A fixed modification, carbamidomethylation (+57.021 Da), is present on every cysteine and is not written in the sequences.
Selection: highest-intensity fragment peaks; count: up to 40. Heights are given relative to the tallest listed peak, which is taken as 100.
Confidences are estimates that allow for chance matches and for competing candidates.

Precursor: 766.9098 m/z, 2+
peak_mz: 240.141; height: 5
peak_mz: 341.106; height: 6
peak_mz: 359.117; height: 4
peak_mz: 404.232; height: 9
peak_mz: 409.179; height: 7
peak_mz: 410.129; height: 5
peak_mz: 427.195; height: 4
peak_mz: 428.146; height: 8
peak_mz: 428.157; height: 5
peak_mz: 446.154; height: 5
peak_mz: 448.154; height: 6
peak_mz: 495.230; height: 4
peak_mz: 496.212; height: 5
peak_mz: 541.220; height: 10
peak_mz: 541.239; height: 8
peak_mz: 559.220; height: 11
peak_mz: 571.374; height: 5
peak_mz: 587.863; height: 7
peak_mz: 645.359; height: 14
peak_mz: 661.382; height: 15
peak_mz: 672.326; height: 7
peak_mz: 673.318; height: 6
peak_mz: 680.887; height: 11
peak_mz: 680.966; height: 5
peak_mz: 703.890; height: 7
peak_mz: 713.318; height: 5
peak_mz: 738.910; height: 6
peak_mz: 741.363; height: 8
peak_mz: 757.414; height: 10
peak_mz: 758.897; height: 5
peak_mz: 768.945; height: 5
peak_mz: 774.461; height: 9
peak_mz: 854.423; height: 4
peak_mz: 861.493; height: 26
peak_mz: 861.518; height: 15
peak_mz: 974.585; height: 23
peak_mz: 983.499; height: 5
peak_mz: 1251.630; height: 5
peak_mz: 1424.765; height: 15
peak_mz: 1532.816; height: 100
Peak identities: 404.232: y3 +WAK; 661.382: y5 +EK; 774.461: y6 +L; 861.493: y7 +S; 974.585: y8 +L; 645.359: y11++ +DSL; 680.887: y12++ +A; 359.117: b4; 446.154: b5 +S; 672.326: b7 +LL; 757.414: y6-NH3; 341.106: b4-H2O; 428.146: b5-H2O; 541.220: b6-H2O; 741.363: b8-H2O; 854.423: b9-H2O; 1532.816: parent
Call: GDADSLLSLEKWAK (prob. 90%)
Mods: none; Molecular formula: C68H109N17O23; Theoretical neutral mass: 1531.7882 Da; Precursor mass error: +11.0 ppm; Intensity explained: 64%; Protein: Photosynthetic NDH subunit of subcomplex B 1, chloroplastic (PNSB1, Q9S9N6); Protein's organism: Arabidopsis thaliana; Residues whose order the peaks leave open: G1-D2, E10-K11, W12-K14

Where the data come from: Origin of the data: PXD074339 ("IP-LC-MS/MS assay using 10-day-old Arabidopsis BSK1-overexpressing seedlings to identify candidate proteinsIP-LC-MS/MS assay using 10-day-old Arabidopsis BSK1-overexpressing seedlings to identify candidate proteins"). Source organism: Arabidopsis thaliana. Conditions of this sample: material: seedlings; time: 10 days; extract: anti-GFP immunoprecipitation. Proteolytic enzyme: trypsin. MS2 spectra: CID, acquired on timsTOF Pro.